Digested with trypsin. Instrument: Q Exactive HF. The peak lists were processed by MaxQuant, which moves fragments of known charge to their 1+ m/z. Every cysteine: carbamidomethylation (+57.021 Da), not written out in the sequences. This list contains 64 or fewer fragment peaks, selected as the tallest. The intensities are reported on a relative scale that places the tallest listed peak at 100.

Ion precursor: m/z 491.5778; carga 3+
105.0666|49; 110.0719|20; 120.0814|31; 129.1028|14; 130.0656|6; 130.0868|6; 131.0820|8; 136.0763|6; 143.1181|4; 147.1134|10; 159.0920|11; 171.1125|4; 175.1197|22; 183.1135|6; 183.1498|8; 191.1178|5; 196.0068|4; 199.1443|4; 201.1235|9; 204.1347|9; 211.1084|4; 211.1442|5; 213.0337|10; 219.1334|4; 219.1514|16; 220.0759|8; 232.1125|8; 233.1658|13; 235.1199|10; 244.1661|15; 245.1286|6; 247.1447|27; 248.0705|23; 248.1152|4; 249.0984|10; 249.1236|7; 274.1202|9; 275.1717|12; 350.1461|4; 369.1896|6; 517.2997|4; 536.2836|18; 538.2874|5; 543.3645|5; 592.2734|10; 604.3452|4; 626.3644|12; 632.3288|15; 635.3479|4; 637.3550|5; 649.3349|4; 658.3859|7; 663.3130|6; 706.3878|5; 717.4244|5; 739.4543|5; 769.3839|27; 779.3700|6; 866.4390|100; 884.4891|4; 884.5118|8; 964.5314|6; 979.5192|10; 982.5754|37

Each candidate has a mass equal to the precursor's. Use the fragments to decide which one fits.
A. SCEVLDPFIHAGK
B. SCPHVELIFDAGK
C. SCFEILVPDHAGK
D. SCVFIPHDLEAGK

SCVFIPHDLEAGK, labeled D. b and y ions matched: 4 for A, 4 for B, 4 for C and 9 for D.

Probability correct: 99%
Assigned peaks: 147.1134: y(1), 204.1347: y(2), 275.1717: y(3), 517.2997: y(5), 632.3288: y(6), 769.3839: y(7), 866.4390: y(8), 979.5192: y(9), 248.0705: b(2), 129.1028: y(1)-H2O, 130.0868: y(1)-NH3, 220.0759: a(2), 350.1461: int(PHD), 592.2734: int(PHDLE), 663.3130: int(PHDLEA), 110.0719: Imm-H, 120.0814: Imm-F